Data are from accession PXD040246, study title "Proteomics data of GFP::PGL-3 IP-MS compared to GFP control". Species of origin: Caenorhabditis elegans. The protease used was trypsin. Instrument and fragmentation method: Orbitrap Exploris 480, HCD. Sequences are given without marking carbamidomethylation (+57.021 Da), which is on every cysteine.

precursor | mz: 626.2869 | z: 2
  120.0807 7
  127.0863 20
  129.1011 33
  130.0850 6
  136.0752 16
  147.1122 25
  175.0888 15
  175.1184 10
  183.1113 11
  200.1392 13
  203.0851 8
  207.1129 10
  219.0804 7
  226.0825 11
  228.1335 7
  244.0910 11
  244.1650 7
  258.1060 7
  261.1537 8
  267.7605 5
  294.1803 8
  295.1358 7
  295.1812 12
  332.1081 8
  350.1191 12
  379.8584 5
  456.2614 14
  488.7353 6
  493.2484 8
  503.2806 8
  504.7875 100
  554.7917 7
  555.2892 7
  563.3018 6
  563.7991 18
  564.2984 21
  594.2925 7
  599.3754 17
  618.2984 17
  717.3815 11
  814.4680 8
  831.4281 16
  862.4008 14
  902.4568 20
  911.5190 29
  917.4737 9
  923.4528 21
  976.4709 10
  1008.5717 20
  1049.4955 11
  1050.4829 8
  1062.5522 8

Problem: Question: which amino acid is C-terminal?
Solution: The residue is lysine (K).

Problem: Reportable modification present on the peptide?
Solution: Yes. What should be reported: oxidation on M3.

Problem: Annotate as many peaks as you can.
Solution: y1-H2O 129.1011; y1-NH3 130.0850; y1 147.1122; a2 175.0888; b2 203.0851; y2 261.1537; b3-H2O 332.1081; b3 350.1191; y4 503.2806; p-CH4SO(2+) 594.2925; y5 618.2984; y6 717.3815; y7 831.4281; y8 902.4568; y9 1049.4955

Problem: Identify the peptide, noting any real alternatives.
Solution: AMM(ox)ANVDELNK
Estimated confidence: 0.95

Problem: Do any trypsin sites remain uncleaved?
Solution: None were missed.